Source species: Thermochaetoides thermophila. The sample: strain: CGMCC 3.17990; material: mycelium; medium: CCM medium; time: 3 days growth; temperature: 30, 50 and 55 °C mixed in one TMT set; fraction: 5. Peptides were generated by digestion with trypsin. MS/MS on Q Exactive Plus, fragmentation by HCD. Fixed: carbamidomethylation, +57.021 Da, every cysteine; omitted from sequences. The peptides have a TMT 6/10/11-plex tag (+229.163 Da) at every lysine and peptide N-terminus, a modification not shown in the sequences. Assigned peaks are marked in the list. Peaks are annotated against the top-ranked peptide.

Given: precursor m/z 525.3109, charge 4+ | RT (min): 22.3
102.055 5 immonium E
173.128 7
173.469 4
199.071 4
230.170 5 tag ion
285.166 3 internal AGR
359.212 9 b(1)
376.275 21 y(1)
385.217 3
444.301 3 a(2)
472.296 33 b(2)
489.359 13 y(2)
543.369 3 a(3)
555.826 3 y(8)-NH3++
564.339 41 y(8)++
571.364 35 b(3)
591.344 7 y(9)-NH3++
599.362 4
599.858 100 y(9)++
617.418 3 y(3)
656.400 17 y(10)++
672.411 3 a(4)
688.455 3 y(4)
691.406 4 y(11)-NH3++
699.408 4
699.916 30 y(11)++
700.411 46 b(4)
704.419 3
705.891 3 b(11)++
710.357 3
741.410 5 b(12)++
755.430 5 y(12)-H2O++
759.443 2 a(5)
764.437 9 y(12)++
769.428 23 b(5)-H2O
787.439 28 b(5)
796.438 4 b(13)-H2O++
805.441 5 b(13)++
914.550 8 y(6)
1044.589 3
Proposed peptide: ELVESLAGRPEAQLK (firm)
Modified residues: only the fixed ones
Elemental formula: C87[13C]8H162N22[15N]2O28
Theoretical neutral mass: 2097.2199 Da
Share of listed intensity explained: 93%
Bonds covered: 12 of 14
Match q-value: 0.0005
From protein: NEDD8-activating enzyme E1 catalytic subunit (CTHT_0057060, G0SCF8)
Measured neutral mass: 2097.214 Da
Stretches of unproven order: G8-R9, P10-E11